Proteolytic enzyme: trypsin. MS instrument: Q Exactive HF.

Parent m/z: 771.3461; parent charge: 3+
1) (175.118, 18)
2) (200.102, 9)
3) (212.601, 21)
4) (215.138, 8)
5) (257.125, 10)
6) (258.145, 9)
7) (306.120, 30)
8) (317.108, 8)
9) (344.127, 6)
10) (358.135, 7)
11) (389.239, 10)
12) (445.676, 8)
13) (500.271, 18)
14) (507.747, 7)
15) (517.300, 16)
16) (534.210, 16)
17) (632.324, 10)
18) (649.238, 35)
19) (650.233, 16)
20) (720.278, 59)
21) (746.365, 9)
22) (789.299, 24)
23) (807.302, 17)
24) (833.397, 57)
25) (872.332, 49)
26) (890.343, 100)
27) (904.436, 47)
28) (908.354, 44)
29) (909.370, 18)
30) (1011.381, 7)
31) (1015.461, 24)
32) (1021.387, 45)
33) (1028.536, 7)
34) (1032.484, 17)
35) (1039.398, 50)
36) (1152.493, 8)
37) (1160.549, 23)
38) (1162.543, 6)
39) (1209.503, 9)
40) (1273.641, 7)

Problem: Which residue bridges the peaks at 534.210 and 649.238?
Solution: The residue mass of aspartate (D) is 115.027, which matches the gap of 115.028.

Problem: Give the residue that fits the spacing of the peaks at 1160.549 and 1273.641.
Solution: Taking the difference yields 113.092, in agreement with leucine or isoleucine (L/I), residue mass 113.084.

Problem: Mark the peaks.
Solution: 389.239 (y(3) +LEK); 517.300 (y(4) +Q); 632.324 (y(5) +D); 746.365 (y(6) +N); 833.397 (y(7) +S); 904.436 (y(8) +A); 1032.484 (y(9) +Q); 1160.549 (y(11) +GA); 1273.641 (y(12) +I); 306.120 (b(3) +[Gln->pyro-Glu]-QGH); 534.210 (b(5) +PM); 649.238 (b(6) +D); 720.278 (b(7) +A); 807.302 (b(8) +S); 908.354 (b(9) +T); 1039.398 (b(10) +M); 1152.493 (b(11) +I); 1209.503 (b(12) +G); 258.145 (y(2)-H2O); 500.271 (y(4)-NH3); 1015.461 (y(9)-NH3); 507.747 (y(9)-H2O^2); 789.299 (b(8)-H2O); 890.343 (b(9)-H2O); 445.676 (b(9)-H2O^2); 1021.387 (b(10)-H2O); 200.102 (internal AQ); 257.125 (internal GAQ); 317.108 (internal SND); 344.127 (internal PMD); 358.135 (internal NDQ)

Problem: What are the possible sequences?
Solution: {"[Gln->pyro-Glu]-QGHPMDASTMIGAQASNDQLEK": "firm"}